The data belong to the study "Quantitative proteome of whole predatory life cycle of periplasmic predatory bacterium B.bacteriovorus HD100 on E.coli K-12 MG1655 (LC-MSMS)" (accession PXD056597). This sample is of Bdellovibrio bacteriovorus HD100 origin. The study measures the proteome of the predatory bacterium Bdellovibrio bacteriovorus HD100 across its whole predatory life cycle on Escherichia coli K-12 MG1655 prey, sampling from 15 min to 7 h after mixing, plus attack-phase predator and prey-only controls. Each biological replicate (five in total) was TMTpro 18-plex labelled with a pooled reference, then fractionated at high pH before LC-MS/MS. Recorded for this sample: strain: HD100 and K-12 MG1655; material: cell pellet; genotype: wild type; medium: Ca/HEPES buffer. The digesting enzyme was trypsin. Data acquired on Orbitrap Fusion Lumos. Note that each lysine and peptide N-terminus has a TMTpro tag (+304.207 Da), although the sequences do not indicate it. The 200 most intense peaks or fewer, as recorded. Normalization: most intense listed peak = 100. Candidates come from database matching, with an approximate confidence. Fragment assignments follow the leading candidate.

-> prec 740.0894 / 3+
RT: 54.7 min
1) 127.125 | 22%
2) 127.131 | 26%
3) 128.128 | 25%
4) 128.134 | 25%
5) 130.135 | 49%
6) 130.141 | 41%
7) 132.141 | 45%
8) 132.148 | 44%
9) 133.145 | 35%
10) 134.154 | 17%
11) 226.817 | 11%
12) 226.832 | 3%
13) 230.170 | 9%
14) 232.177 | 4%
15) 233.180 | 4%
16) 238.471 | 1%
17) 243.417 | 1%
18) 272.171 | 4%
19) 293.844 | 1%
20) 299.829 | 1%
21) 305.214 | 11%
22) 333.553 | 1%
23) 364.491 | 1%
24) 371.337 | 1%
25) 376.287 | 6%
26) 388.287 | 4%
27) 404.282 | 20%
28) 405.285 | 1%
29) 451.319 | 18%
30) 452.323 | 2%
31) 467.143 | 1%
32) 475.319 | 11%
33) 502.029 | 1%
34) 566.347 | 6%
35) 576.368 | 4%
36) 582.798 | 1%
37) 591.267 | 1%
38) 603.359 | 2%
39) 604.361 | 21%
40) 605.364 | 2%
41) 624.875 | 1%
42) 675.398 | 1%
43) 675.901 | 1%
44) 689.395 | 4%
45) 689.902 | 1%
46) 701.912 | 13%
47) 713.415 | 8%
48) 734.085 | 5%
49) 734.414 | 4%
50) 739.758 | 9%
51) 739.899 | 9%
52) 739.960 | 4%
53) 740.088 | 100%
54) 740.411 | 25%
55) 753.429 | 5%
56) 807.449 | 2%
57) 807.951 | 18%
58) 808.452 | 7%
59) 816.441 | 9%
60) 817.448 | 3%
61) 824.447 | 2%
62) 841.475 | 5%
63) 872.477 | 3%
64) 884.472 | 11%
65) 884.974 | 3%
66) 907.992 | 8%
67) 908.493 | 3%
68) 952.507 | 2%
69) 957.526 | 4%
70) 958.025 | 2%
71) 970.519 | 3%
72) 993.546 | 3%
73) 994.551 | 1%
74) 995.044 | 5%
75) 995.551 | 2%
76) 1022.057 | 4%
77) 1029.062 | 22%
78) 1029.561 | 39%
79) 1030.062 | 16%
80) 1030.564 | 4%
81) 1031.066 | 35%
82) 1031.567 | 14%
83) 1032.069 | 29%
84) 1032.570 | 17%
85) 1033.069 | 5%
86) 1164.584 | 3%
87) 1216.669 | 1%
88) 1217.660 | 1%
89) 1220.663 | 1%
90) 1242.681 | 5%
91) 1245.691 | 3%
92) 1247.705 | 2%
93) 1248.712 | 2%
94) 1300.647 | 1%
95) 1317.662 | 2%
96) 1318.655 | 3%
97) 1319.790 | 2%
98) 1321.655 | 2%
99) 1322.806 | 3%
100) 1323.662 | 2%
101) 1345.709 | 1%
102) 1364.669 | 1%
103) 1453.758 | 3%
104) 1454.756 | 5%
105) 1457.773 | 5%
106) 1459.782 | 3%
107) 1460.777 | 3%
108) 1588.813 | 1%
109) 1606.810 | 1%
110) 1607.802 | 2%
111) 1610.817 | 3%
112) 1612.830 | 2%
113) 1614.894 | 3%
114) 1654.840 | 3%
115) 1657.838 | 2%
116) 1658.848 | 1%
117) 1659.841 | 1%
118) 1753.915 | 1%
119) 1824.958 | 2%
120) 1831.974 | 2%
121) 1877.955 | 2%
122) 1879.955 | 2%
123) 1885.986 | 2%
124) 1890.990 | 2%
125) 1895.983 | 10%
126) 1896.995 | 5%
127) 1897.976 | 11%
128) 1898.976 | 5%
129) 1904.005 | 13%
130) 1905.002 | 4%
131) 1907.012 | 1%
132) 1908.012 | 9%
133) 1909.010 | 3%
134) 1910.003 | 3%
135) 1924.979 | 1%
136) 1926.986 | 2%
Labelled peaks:
mz,ion
451.319,y1+ +K
566.347,y2+ +D
713.415,y3+ +F
841.475,y4+ +Q
970.519,y5+ +E
701.912,y6++ +K
1614.894,y8+ +PD
807.951,y8++
872.477,y9++ +E
907.992,y10++ +A
404.282,b1+ +V
475.319,b2+ +A
604.361,b3+ +E
816.441,b5+ +PD
624.875,b6++ +K
689.395,b7++ +E
753.429,b8++ +Q
884.472,b10++ +FD
824.447,y4-NH3+
952.507,y5-H2O+
376.287,a1+
576.368,a3+
734.085,precursor-H2O+++
740.088,precursor+++
305.214,cleaved tag
127.125,reporter ion
127.131,reporter ion
128.128,reporter ion
128.134,reporter ion
130.135,reporter ion
130.141,reporter ion
132.141,reporter ion
132.148,reporter ion
133.145,reporter ion
134.154,reporter ion
405.285,b1+ iso1
452.323,y1+ iso1
605.364,b3+ iso1
689.902,b7++ iso1
734.414,precursor-H2O+++ iso1
808.452,y8++ iso1
817.448,b5+ iso1
884.974,b10++ iso1
908.493,y10++ iso1
Ranking:
1) VAEPDKEQFDK [99%]
Formula: C81[13C]21H163N17[15N]6O30
Monoisotopic mass: 2217.2463 Da
Mass error: +0.0 ppm
Intensity explained: 59%
Bonds covered: 9 of 10
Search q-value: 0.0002
Neutral mass: 2217.246 Da
Residues the ladder does not order: P4-D5